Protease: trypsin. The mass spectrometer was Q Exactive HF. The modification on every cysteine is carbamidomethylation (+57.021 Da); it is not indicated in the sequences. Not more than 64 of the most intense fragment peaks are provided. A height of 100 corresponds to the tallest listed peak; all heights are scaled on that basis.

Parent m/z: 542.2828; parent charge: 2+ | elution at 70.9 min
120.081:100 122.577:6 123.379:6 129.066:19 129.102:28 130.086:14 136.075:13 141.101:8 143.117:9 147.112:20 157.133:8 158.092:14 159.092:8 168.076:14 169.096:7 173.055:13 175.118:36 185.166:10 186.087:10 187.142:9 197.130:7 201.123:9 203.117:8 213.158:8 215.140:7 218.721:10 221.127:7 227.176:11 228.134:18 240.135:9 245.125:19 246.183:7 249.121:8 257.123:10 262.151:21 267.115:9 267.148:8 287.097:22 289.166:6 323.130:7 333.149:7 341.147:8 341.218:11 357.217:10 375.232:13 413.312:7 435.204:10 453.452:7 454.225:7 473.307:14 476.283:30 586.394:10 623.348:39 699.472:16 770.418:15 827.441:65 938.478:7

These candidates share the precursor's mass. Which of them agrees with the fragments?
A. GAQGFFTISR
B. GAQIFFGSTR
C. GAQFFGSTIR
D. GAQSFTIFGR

Select A (GAQGFFTISR).

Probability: 99%
Fragment annotation: 175.118 y1+, 262.151 y2+, 375.232 y3+, 476.283 y4+, 623.348 y5+, 770.418 y6+, 827.441 y7+, 129.066 b2+, 257.123 b3+, 158.092 y1-NH3+, 245.125 y2-NH3+, 938.478 y8-NH3+, 186.087 internal QG, 187.142 internal TI-CO, 197.130 internal TI-H2O, 201.123 internal IS, 215.140 internal TI, 221.127 internal FT-CO, 249.121 internal FT, 120.081 Imm-F
Probable second peptide in the scan: DGNVLIVQVK (2+), giving 147.112 y1+, 173.055 b2+, 246.183 y2+, 287.097 b3+, 473.307 y4+, 586.394 y5+, 699.472 y6+